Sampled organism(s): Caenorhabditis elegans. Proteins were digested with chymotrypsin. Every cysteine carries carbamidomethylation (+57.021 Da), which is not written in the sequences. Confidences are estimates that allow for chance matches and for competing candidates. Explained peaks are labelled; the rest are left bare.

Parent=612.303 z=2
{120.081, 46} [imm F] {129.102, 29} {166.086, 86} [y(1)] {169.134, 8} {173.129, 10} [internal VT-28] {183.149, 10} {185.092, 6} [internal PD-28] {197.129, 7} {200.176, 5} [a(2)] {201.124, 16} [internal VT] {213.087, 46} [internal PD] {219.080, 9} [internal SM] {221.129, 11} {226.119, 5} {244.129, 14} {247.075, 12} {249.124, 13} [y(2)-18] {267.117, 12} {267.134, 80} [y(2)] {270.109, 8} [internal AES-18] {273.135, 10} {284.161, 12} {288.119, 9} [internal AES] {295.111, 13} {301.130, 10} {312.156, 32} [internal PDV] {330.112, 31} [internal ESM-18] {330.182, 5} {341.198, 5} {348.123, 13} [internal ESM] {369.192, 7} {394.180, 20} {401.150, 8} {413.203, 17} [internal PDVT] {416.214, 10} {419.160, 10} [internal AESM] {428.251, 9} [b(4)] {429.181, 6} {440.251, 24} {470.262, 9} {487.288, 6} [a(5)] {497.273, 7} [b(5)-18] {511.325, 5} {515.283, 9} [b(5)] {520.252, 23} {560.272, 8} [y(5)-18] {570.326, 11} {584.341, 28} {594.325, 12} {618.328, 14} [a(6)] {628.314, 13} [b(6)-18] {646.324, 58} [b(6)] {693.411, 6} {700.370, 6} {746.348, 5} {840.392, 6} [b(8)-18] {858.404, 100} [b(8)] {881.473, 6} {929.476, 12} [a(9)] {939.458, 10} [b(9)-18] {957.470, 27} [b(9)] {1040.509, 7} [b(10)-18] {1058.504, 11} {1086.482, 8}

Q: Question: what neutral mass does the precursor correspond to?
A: By the relation M = (m/z − 1.00728) × 2, M is 1222.591 Da.

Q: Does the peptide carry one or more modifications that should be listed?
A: None to report.

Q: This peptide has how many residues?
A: Its length is 11 residues.

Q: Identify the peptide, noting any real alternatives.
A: KVAESMPDVTF
P(correct): 0.99